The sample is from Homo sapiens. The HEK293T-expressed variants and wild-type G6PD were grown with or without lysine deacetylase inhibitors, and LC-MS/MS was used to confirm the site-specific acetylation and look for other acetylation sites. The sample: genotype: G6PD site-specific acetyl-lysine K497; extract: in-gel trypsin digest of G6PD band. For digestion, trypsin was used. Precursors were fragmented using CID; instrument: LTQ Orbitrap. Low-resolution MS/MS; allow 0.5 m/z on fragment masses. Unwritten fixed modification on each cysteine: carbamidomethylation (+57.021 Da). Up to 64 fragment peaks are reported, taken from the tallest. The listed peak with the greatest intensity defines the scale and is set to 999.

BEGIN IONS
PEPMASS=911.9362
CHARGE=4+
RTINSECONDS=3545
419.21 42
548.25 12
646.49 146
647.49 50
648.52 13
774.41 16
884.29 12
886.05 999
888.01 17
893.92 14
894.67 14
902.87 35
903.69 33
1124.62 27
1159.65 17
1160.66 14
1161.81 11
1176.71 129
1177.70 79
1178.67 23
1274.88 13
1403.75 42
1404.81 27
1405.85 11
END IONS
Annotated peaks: no assignments
Proposed peptide: unassigned